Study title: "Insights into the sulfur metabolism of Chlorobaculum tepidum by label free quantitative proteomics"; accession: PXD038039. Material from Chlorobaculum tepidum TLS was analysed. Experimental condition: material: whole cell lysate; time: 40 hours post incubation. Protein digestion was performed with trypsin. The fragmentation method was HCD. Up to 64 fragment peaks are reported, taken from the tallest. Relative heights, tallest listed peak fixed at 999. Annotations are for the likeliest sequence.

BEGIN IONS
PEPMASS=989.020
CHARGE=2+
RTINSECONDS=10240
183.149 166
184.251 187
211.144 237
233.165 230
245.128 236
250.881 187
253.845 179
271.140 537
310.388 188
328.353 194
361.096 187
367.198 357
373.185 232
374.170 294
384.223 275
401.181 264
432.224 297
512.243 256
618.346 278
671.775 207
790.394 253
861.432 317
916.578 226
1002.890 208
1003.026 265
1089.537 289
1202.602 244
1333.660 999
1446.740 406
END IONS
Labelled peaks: 1333.660 y13+, 271.140 int. NGV, 1446.740 y14+, 861.432 y9+, 432.224 b4+, 374.170 int. PFE, 1089.537 y11+, 618.346 y6+, 384.223 int. NGVL, 790.394 y8+, 233.165 a2+
Rank 1: LFNGVLPFEVAGDAETLGK 90%
Modifications: none
Theoretical neutral mass: 1976.0255 Da
Intensity explained: 51%
Backbone bonds with an ion: 7 of 18
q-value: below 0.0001
From protein: RecBCD enzyme subunit RecC (recC, Q8KDI2)
Protein's organism: Chlorobaculum tepidum
Observed mass: 1976.025 Da
Residues the ladder does not order: L1-G4, P7-F8, E9-V10, G12-D13, A14-K19